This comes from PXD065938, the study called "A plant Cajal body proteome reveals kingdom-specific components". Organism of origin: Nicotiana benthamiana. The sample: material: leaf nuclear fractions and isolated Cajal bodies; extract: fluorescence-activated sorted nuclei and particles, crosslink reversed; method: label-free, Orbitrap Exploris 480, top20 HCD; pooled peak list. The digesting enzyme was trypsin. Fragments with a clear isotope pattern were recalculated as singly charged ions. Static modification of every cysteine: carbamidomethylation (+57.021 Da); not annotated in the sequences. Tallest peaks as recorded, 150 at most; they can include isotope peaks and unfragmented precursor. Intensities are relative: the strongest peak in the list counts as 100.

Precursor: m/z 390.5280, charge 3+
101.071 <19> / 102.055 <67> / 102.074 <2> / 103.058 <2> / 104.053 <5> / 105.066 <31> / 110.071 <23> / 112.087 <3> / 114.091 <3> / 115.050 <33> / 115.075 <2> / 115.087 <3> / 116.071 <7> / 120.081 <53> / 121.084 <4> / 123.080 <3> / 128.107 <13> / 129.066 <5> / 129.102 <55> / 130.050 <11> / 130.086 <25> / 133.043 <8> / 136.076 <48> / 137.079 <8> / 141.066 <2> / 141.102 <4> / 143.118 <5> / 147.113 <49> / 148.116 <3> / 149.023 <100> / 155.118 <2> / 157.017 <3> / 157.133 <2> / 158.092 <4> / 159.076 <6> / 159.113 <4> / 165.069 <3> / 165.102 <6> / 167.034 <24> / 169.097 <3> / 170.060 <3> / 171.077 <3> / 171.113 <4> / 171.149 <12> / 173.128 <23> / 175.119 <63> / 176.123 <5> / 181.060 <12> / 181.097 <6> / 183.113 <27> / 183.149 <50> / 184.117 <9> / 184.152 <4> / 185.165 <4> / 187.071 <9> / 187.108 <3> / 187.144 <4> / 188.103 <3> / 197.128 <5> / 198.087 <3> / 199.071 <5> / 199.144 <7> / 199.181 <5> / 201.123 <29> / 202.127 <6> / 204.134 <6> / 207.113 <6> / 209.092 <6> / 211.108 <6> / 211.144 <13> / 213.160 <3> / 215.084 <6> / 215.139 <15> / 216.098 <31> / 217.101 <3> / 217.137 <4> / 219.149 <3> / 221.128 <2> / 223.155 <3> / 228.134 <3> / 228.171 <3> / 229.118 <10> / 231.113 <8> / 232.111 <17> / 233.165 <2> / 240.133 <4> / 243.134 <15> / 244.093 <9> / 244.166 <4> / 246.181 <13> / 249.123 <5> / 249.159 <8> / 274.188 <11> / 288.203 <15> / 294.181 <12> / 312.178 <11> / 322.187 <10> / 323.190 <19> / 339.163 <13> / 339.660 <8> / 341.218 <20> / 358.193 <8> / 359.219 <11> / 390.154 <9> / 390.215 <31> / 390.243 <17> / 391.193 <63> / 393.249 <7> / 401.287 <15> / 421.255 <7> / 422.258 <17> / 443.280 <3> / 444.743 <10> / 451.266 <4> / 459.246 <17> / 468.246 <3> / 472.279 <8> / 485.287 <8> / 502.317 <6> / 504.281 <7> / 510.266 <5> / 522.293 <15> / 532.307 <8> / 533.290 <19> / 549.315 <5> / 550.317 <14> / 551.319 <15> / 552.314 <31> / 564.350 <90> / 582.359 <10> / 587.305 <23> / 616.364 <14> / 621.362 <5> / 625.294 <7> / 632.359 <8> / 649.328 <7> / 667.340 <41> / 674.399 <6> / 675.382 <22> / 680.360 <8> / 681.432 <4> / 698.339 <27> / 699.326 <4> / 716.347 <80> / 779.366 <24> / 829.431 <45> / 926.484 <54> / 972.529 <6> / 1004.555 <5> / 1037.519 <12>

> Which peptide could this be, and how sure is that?
GGEPIEQFHR
Assignment confidence: high, 99%
Could also be: none in contention

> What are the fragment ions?
- 101.07: immonium Q
- 102.06: immonium E
- 102.07: immonium Q iso1
- 103.06: immonium E iso1
- 110.07: immonium H
- 112.09: immonium R-NH3
- 115.05: b2
- 120.08: immonium F
- 121.08: immonium F iso1
- 158.09: y1-NH3
- 175.12: y1
- 176.12: y1 iso1
- 216.10: a3
- 217.10: a3 iso1
- 244.09: b3
- 312.18: y2
- 459.25: y3
- 468.25: int(PIEQ)
- 587.31: y4
- 698.34: y5-H2O
- 699.33: y5-NH3
- 716.35: y5
- 829.43: y6
- 926.48: y7
- 1037.52: y8-H2O

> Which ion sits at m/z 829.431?
m/z 829.431 is due to y6, that is, the last 6 residues (IEQFHR), charge 1+.

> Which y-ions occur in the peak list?
y1, y2, y3, y4, y5, y6 and y7.